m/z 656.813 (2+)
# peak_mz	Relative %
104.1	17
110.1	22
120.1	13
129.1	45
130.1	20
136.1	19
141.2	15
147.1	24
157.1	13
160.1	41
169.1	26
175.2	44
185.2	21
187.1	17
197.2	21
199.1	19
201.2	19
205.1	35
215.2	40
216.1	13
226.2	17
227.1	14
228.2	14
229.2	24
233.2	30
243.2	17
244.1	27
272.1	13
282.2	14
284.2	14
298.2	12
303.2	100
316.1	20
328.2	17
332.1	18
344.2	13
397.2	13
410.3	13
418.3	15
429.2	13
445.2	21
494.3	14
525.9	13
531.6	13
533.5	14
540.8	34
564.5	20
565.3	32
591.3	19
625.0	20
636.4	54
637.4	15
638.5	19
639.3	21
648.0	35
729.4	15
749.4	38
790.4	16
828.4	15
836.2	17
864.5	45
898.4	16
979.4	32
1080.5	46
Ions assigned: 303.2 y2, 636.4 y5, 1080.5 y9, 864.5 y7, 175.2 y1, 215.2 b2-H2O, 749.4 y6, 648.0 precursor-H2O++, 205.1 a2, 540.8 y9++, 979.4 y8, 565.3 y4, 233.2 b2, 316.1 b3-H2O, 591.3 y10++, 637.4 y5 isotope, 418.3 y3, 120.1 F immonium, 157.1 y1-H2O
Putative IDs:
* MTTDDLAFDKR (confidence 0.99)
Modified residues: none | Formula: C55H89N15O20S | Calculated monoisotopic mass: 1311.6129 Da | Matched intensity: 44% | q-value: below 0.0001 | Precursor neutral mass: 1311.611 Da | Order not shown by the fragments: none

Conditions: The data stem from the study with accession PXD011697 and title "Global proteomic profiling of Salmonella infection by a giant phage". Source organism: Salmonella phage SPN3US. Experimental condition: material: cells; medium: M9CA medium with glucose. The digesting enzyme was trypsin. Spectrometer: Orbitrap Fusion Lumos. Fragment m/z values are accurate only to about 0.5.